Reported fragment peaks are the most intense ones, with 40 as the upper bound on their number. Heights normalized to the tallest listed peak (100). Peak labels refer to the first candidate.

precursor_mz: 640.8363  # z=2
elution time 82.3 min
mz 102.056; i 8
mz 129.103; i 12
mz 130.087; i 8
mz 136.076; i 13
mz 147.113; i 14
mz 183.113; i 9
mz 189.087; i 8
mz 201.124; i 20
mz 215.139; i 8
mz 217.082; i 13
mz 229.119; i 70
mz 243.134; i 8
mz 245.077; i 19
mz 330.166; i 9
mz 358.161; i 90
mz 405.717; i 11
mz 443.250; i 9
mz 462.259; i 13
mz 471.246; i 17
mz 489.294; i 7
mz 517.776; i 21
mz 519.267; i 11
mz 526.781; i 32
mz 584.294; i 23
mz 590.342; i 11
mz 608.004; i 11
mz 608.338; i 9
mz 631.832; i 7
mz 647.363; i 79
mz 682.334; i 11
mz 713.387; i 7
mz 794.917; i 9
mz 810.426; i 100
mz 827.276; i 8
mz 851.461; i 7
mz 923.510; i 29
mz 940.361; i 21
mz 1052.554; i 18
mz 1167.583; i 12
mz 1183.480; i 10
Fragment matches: 147.113 -> y1, 489.294 -> y3, 590.342 -> y4, 647.363 -> y5, 810.426 -> y6, 405.717 -> y6^2, 923.510 -> y7, 462.259 -> y7^2, 1052.554 -> y8, 526.781 -> y8^2, 1167.583 -> y9, 584.294 -> y9^2, 229.119 -> b2, 358.161 -> b3, 471.246 -> b4, 129.103 -> y1-H2O, 130.087 -> y1-NH3, 517.776 -> y8-H2O^2, 201.124 -> a2, 330.166 -> a3, 443.250 -> a4, 631.832 -> parent-H2O^2, 215.139 -> int. EL-CO, 217.082 -> int. DE-CO, 243.134 -> int. EL, 245.077 -> int. DE, 102.056 -> Imm-E, 136.076 -> Imm-Y
Likeliest peptide: LDELYGTWRK
How sure: 99%
Precursor error: +1.5 ppm; Matched intensity: 85%; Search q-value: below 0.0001; From protein: Large ribosomal subunit protein uL4 (Rpl4, Q9D8E6); Organism: Mus musculus; Neutral mass: 1279.658 Da

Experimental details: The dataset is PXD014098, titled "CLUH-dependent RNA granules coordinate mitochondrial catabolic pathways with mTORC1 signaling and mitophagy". Origin (species): Mus musculus. Recorded for this sample: material: primary hepatocytes; genotype: liver-specific Cluh knockout. The sample was digested using trypsin. How were the spectra acquired? On Q Exactive, using HCD.